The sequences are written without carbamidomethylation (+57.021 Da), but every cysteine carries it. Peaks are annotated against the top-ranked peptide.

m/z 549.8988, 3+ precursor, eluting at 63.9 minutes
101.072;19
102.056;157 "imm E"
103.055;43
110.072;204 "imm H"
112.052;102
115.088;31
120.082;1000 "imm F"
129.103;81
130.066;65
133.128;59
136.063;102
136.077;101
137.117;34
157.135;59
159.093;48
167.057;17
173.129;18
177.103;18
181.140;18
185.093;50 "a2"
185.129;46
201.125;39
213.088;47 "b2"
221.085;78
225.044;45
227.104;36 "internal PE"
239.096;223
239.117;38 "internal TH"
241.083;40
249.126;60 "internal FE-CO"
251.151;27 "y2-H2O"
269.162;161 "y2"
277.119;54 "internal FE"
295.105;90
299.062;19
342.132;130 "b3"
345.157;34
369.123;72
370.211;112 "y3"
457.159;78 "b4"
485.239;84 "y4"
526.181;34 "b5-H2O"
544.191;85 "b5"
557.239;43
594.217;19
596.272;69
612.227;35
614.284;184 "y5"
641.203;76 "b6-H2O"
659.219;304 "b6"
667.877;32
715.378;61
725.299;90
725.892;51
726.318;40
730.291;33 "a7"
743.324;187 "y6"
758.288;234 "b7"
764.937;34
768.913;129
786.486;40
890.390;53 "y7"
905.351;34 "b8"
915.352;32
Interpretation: DPEDSDVFEEDTHL
Posterior probability: 99%
Mods: none
Chemical formula: C69H98N16O31
Matched intensity: 61%
Cleavages seen: 11 of 13
From protein: Podocalyxin-like protein 2 (PODXL2, Q9NZ53)
Taxon: Homo sapiens
Order not shown by the fragments: D1-P2, H13-L14

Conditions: Sample source (organism): Homo sapiens. Experimental condition: extract: whole proteome; method: triplex SILAC (light/medium/heavy), basic reversed-phase fractionation, Q Exactive; silac mix: light DMSO, medium lenalidomide 1 uM, heavy lenalidomide 10 uM; fraction: A. Fragmentation | HCD.